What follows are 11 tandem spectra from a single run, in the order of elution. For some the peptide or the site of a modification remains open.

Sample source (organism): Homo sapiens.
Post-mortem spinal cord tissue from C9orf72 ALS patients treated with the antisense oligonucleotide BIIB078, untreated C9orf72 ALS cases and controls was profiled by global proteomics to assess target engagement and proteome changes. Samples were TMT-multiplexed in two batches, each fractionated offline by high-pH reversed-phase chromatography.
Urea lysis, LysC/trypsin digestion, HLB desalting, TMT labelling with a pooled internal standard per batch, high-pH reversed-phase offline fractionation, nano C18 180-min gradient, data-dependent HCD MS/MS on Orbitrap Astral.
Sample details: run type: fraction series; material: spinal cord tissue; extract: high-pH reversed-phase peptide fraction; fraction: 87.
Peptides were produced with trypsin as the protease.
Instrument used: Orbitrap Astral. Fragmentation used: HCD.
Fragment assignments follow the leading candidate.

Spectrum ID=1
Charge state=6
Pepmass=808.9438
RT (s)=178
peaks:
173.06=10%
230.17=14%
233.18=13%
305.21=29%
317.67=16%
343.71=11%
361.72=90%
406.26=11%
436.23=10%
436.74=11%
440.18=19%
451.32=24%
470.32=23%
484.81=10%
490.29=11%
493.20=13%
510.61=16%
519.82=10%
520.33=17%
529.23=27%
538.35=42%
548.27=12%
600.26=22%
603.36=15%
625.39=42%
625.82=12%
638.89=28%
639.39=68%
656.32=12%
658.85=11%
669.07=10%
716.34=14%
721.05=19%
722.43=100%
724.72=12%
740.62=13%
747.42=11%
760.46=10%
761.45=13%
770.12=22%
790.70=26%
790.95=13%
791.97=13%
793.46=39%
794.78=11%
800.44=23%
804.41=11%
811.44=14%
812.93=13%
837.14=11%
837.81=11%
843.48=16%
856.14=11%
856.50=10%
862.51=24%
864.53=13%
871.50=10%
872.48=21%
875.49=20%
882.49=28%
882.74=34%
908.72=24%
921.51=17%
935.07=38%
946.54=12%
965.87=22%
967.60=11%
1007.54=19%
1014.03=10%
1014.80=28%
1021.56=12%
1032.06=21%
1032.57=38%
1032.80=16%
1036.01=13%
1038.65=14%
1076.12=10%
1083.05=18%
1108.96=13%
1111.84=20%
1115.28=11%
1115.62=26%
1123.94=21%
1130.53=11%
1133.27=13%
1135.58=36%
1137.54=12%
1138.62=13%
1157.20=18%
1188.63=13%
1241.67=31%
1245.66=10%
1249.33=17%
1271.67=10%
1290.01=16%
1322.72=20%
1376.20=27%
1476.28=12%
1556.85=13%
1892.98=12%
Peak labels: y1 451.32, y2 538.35, y3 625.39, y4 722.43, y4++ 361.72, y5 793.46, b3 967.60, b4 1038.65, b4++ 519.82, b7++ 639.39, b16+++ 837.14, b17+++ 856.14, internal PGSSEA 529.23, cleaved tag 305.21, b4++ isotope 520.33
Proposed peptides:
- (tmtpro)-K(tmtpro)TEAPAAPAAQETK(tmtpro)SDGAPASDSK(tmtpro)PGSSEAAPSSK(tmtpro) picked at isotope +1: fairly confident, 85%
Calculated monoisotopic mass: 4846.6267 Da; Organism: Homo sapiens

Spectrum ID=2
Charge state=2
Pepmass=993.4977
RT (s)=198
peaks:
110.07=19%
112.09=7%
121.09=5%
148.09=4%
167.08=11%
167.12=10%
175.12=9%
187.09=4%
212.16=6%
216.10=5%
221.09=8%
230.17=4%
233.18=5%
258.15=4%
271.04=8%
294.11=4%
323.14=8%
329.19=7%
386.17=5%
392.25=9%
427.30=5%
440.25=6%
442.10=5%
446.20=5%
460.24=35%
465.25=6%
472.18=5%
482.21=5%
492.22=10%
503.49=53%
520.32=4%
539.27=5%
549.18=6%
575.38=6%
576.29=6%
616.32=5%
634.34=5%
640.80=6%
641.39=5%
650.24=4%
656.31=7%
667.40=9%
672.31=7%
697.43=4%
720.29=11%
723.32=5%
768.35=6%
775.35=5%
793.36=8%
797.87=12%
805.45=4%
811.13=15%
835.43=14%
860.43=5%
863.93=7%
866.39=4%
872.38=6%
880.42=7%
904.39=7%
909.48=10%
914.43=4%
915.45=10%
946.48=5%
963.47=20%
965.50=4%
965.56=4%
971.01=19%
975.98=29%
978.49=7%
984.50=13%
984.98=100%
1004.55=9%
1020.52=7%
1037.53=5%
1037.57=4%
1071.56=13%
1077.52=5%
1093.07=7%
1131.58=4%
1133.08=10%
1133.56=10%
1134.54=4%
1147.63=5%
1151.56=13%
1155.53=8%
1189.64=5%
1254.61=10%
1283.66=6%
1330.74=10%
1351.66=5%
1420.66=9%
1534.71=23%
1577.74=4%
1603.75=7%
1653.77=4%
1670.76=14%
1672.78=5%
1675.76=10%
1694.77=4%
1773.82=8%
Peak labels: y1 175.12, y6 656.31, y11 1151.56, y11++ 576.29, y12++ 640.80, y13 1351.66, y15++ 797.87, b1 392.25, b5 835.43, b7 1020.52, y5-NH3 492.22, y8-NH3 793.36, y10-NH3 1077.52, y10-NH3++ 539.27, y11-NH3 1134.54, y15-NH3 1577.74, p-H2O++ 984.50, p-NH3++ 984.98, immonium R-NH3 112.09
Proposed peptides:
- (tmtpro)-SWGAEGQRPGFGYGGR: leaning, 75%

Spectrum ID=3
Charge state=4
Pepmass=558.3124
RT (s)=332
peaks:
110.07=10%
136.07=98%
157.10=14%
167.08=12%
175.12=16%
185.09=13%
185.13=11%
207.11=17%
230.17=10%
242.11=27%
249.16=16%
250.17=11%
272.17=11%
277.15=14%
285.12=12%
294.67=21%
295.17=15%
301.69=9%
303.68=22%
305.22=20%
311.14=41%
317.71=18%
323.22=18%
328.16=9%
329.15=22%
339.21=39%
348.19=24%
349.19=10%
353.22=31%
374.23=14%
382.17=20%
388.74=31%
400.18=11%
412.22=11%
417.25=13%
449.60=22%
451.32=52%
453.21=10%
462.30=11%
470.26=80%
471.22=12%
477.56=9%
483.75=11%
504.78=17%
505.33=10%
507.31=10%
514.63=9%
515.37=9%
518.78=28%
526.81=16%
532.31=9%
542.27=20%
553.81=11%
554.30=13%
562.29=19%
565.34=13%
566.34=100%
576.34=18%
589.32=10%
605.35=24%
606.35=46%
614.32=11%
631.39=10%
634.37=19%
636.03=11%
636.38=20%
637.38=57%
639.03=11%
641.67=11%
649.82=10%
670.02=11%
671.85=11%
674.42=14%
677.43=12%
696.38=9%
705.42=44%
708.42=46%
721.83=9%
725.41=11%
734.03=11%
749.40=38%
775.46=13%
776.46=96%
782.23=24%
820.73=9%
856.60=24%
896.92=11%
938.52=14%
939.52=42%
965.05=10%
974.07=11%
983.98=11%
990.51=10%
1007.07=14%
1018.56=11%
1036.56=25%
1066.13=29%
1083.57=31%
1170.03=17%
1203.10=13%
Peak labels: y1 451.32, y2 566.34, y3 637.38, y4 708.42, y8 1036.56, y8++ 518.78, y9++ 554.30, b1 462.30, b3 606.35, b3++ 303.68, b4 705.42, b4++ 353.22, b5 776.46, b5++ 388.74, b6 939.52, b6++ 470.26, b7++ 526.81, y8-H2O 1018.56, b2-NH3 532.31, b3-NH3 589.32, b3-H2O++ 294.67, b3-NH3++ 295.17, a4 677.43, p-H2O++++ 553.81, internal GV 157.10, internal PS-H2O 167.08, internal PS 185.09, internal IA 185.13, internal PSG 242.11, internal YI-CO 249.16, internal YI 277.15, internal PSGS 329.15, internal AYI 348.19, internal PSGSA 400.18, internal PSGSAA 471.22, immonium Y 136.07, cleaved tag 305.22
Proposed peptides:
- (tmtpro)-R(cit)SGVAYIAAPSGSAADK(tmtpro): fairly confident, 90%
Calculated monoisotopic mass: 2229.2250 Da; Organism: Homo sapiens

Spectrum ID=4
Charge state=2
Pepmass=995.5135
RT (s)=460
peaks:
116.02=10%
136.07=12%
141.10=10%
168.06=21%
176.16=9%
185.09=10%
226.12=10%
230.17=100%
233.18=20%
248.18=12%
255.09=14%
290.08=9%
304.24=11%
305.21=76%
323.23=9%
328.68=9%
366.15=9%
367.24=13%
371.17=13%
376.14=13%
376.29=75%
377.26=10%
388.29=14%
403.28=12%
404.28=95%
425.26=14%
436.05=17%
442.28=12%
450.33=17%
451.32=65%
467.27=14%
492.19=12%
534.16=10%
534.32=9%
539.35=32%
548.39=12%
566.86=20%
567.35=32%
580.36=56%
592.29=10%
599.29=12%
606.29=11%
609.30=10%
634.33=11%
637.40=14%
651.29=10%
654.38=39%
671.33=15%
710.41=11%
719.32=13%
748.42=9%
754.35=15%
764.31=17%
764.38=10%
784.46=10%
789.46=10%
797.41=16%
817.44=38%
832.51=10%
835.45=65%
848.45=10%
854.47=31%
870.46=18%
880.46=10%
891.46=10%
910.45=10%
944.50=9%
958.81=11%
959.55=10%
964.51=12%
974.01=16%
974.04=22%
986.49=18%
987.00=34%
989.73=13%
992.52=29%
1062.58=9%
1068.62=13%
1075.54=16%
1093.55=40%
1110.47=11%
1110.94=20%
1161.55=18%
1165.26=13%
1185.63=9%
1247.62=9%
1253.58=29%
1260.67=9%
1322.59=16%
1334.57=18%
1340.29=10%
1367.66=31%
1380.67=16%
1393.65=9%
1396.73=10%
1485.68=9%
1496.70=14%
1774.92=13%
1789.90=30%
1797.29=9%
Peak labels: y1 451.32, y2 580.36, b1 404.28, b2 567.35, b3 654.38, b4 817.44, b5 964.51, b6 1093.55, b7 1253.58, b6-H2O 1075.54, a1 376.29, a2 539.35, immonium Y 136.07, cleaved tag 305.21
Proposed peptides:
- (tmtpro)-VYSYFEC(cam)REK(tmtpro) picked at isotope +1: fairly confident, 90%
Calculated monoisotopic mass: 1988.0323 Da; Organism: Homo sapiens

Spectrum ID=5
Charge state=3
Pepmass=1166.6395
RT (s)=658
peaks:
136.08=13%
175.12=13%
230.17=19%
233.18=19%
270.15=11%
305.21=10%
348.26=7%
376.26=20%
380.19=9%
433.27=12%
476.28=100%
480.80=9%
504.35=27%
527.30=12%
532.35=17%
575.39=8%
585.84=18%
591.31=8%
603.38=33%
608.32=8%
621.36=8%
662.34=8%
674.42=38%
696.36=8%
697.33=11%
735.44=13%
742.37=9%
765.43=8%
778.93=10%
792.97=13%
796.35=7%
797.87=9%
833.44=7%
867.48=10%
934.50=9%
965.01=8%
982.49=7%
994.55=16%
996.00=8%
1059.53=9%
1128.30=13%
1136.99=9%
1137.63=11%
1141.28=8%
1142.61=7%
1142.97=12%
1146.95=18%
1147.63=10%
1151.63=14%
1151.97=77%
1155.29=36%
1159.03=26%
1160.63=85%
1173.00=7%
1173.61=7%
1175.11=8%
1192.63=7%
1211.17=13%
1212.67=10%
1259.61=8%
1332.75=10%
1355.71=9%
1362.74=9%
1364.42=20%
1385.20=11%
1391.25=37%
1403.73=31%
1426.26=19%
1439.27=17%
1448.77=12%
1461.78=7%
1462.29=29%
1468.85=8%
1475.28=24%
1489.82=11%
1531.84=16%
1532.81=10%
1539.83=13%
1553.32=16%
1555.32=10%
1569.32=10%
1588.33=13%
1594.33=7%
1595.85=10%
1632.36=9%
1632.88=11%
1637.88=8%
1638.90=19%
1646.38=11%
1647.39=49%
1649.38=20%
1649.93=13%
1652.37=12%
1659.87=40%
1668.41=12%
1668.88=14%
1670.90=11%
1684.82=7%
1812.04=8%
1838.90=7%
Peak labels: y1 175.12, y4 476.28, y5 591.31, y7 833.44, y9 1059.53, y10++ 608.32, y28++ 1532.81, b1 376.26, b2 433.27, b3 532.35, b4 603.38, b5 674.42, b13 1468.85, b16 1812.04, b23++ 1332.75, y14-NH3 1668.88, y25-NH3++ 1403.73, y26-NH3++ 1439.27, b21-NH3++ 1211.17, a1 348.26, a3 504.35, a4 575.39, p-NH3+++ 1160.63, internal PAT 270.15, cleaved tag 305.21
Proposed peptides:
- (tmtpro)-AGVAAPATQVAQVTLQ(deam)SVQRRPELEDSTLR picked at isotope +1: tentative, 60%
- (tmtpro)-AGVAAPATQVAQVTLQSVQ(deam)RRPELEDSTLR picked at isotope +1: doubtful, 25%
Organism: Homo sapiens

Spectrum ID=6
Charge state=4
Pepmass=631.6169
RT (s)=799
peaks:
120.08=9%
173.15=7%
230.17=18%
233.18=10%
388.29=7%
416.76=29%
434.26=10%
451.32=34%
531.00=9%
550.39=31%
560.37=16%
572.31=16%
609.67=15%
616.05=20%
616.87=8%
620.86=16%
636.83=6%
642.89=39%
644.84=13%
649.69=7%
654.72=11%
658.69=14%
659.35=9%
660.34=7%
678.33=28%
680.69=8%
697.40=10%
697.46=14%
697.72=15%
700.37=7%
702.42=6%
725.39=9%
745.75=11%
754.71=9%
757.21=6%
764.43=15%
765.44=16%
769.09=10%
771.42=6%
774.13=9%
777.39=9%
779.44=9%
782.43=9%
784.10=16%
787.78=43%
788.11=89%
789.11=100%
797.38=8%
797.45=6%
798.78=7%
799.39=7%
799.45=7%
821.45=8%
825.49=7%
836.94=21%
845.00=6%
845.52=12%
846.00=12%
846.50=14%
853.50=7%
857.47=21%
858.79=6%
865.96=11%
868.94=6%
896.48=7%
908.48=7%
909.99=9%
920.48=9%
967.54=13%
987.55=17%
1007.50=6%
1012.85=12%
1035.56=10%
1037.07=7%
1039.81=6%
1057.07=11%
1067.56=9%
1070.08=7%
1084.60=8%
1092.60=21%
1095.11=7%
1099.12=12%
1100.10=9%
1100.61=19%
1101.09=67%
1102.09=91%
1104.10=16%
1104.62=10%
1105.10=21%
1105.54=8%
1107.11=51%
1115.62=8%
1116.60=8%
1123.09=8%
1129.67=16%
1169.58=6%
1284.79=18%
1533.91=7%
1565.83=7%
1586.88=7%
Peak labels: y1 451.32, y2 550.39, y3 697.46, y8 1284.79, y8++ 642.89, y10+++ 616.05, y12+++ 697.40, b1 434.26, b3 678.33, b9++ 857.47, b11++ 987.55, b12++ 1037.07, b4-H2O 1092.60, b6-NH3++ 660.34, immonium F 120.08
Proposed peptides:
- (tmtpro)-EEDK(tmtpro)EPLIELFVK(tmtpro) with a sodium ion in place of a proton (+21.982 Da); the site is not settled: fairly confident, 90%
Organism: Homo sapiens

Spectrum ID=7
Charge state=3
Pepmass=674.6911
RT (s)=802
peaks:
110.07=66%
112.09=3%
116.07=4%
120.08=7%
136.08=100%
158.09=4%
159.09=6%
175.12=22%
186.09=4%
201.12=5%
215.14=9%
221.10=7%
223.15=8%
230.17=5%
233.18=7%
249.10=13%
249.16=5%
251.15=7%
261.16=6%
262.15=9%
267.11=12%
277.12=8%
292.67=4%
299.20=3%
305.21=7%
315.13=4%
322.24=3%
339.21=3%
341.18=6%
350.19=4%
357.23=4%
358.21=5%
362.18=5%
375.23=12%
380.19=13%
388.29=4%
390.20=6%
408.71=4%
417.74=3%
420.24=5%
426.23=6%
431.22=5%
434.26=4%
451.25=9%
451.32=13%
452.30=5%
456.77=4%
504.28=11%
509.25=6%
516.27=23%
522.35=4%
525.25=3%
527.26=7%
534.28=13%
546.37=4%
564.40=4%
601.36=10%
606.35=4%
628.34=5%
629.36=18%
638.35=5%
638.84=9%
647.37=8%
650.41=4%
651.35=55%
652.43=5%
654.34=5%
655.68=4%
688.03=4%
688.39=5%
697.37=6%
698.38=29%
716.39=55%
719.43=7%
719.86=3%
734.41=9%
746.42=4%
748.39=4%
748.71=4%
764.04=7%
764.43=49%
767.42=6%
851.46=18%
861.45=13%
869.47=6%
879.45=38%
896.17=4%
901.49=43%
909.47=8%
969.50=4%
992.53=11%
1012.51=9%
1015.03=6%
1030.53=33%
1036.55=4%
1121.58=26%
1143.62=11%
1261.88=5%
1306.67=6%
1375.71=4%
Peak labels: y1 175.12, y2 262.15, y3 375.23, y4 504.28, y5 651.35, y6 764.43, y7 901.49, y7++ 451.25, y8 1030.53, y9 1143.62, y10 1306.67, y11 1375.71, b1 420.24, b2 534.28, b3 647.37, b4 716.39, b5 879.45, b6 992.53, b7 1121.58, y1-NH3 158.09, y3-H2O 357.23, y3-NH3 358.21, y6-H2O 746.42, y8-H2O 1012.51, b2-H2O 516.27, b3-H2O 629.36, b4-H2O 698.38, b5-H2O 861.45, a4 688.39, a5 851.46, internal IS 201.12, internal HI-CO 223.15, internal EH-H2O 249.10, internal HI 251.15, internal IF 261.16, internal EH 267.11, internal FE 277.12, internal IEH-H2O 362.18, internal IEH 380.19, internal IFE 390.20, internal EHIF 527.26, immonium H 110.07, immonium R-NH3 112.09, immonium F 120.08, immonium Y 136.08, cleaved tag 305.21
Proposed peptides:
- (tmtpro)-DNLS(-h2o)YIEHIFEISR: leaning, 70%
- (tmtpro)-D(-h2o)NLSYIEHIFEISR: doubtful, 10%

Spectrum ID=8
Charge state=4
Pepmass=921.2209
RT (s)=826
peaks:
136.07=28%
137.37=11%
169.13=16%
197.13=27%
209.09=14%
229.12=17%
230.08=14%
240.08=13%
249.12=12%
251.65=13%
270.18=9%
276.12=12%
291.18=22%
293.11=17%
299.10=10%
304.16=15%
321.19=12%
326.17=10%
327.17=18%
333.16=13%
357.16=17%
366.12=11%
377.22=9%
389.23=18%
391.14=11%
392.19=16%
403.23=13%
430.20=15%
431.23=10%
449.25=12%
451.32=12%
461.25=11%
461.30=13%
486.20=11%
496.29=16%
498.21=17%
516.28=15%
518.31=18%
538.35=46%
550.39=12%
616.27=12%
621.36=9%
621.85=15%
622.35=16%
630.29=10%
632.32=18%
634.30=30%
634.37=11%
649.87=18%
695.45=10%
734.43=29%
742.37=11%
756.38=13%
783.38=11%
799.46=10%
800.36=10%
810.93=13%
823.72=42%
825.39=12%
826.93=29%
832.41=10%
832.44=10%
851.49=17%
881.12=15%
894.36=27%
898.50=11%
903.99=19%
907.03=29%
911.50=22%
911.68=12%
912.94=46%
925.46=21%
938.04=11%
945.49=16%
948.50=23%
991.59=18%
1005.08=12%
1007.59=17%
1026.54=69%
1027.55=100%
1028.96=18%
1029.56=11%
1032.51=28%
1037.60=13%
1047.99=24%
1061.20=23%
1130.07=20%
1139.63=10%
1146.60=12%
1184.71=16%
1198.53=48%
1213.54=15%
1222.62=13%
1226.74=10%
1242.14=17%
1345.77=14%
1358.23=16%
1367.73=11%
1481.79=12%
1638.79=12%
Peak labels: y1 451.32, y2 538.35, b3 621.36, b4 734.43, b6 1026.54, b7 1139.63, b9 1367.73, b10 1481.79, y7-NH3 1146.60, immonium Y 136.07
Proposed peptides:
- (tmtpro)-SQTIYEIIDNSQGFYVC(cam)PVEPQN(deam)RSK(tmtpro): doubtful, 30%
- (tmtpro)-SQTIYEIIDNSQGFYVC(cam)PVEPQ(deam)NRSK(tmtpro): doubtful, 25%
- (tmtpro)-SQTIYEIIDN(deam)SQGFYVC(cam)PVEPQNRSK(tmtpro): doubtful, 10%
- (tmtpro)-SQTIYEIIDNSQ(deam)GFYVC(cam)PVEPQNRSK(tmtpro): doubtful, 10%

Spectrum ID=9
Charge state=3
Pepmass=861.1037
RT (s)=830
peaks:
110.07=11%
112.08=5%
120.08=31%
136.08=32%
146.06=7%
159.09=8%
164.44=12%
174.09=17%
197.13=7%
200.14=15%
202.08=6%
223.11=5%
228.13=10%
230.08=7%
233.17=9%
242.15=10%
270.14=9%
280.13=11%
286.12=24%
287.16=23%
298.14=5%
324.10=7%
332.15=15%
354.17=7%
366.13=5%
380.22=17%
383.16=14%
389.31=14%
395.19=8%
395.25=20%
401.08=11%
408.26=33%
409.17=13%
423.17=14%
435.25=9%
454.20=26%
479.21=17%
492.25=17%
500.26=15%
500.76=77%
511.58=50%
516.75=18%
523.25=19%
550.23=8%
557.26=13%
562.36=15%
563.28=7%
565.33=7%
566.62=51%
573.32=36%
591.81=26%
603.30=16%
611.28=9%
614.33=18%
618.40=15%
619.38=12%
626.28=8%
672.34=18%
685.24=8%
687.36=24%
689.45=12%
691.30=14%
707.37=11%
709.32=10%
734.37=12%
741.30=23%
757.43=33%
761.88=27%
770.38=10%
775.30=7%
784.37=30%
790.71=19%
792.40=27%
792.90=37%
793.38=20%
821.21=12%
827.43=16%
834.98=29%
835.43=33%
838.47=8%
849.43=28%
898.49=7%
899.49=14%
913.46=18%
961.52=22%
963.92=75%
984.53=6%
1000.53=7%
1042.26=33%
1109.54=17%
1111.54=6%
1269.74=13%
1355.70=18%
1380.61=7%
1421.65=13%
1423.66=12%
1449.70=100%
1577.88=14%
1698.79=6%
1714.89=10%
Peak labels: y3 383.16, b2 573.32, b2++ 287.16, b4 757.43, b6 1000.53, b6++ 500.76, b8++ 614.33, b9 1355.70, b11++ 792.90, b12++ 849.43, b13++ 913.46, y3-NH3 366.13, y4-NH3 479.21, y5-NH3 626.28, b6-NH3++ 492.25, b11-NH3++ 784.37, a1 408.26, immonium H 110.07, immonium F 120.08, immonium Y 136.08
Proposed peptides:
- (tmtpro)-MHIAQDINQDNLQLFLNSY: confident, 99%
Calculated monoisotopic mass: 2580.2967 Da; Organism: Homo sapiens

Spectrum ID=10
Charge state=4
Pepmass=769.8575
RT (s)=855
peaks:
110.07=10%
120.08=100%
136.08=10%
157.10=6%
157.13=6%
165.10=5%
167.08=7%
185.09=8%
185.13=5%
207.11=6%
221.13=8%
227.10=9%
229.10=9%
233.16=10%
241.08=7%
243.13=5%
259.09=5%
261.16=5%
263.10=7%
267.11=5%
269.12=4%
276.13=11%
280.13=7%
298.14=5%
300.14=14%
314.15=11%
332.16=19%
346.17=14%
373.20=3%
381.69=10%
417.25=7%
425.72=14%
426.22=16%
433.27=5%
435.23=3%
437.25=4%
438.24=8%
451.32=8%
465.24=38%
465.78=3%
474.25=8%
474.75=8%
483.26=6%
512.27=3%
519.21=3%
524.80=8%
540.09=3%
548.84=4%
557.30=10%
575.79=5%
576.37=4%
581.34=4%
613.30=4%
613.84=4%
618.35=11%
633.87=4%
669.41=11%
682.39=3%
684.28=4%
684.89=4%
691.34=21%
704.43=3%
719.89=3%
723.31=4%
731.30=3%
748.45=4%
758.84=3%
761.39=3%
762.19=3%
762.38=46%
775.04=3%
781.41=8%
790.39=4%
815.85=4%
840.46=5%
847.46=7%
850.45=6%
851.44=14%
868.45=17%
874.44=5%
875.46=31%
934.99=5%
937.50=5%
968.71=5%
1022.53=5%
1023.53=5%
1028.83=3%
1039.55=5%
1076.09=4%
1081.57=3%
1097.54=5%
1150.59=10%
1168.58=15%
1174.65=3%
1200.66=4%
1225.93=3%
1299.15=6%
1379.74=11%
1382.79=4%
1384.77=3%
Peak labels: y2 280.13, b1 465.24, b3 691.34, b4 762.38, b5 875.46, b6 1022.53, b7 1150.59, y2-NH3 263.10, y6-NH3 731.30, a1 437.25, a5 847.46, internal PEA 298.14, internal PSF-H2O 314.15, internal PSF 332.16, immonium H 110.07, immonium F 120.08, b6 isotope 1023.53
Proposed peptides:
- (tmtpro)-C(cam)PEALFQPSFLGMESC(cam)GIHETTFN: fairly confident, 90%
Calculated monoisotopic mass: 3075.4101 Da

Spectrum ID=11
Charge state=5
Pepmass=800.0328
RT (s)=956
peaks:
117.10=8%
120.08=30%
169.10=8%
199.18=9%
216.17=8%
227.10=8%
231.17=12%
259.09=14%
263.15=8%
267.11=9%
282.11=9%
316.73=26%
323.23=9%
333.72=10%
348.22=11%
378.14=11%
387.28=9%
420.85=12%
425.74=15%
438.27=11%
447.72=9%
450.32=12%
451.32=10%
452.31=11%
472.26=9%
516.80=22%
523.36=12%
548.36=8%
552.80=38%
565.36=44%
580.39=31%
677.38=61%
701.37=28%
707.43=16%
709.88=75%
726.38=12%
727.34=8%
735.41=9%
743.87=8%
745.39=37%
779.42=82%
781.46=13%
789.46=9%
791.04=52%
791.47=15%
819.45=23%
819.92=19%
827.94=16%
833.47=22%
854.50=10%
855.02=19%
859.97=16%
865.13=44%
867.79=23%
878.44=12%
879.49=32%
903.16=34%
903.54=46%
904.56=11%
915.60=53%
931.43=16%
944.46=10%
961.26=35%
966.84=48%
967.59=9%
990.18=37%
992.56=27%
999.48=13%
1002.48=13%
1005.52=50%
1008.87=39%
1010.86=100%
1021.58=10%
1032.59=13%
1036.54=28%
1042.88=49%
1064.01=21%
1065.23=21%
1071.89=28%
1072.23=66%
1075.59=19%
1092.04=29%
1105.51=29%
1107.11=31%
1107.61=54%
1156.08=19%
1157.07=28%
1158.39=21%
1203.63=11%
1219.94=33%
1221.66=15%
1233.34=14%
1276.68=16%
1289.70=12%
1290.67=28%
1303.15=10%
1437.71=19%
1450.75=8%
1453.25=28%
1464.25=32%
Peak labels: y1 451.32, y2 565.36, y5 854.50, y6 967.59, y7++ 552.80, y10++ 709.88, y12++ 827.94, y17+++ 865.13, b4 677.38, b6 903.54, b7 1032.59, b9 1290.67, b14++ 1107.11, b17++ 1289.70, b23+++ 1071.89, y10-NH3++ 701.37, immonium F 120.08, b23+++ isotope 1072.23, b14++ isotope 1107.61
Proposed peptides:
- (tmtpro)-VGTDLLEEEITK(tmtpro)FEEHVQSVDIAAFNK(tmtpro) with a sodium ion in place of a proton (+21.982 Da) (unlocalised): fairly confident, 90%
Organism: Homo sapiens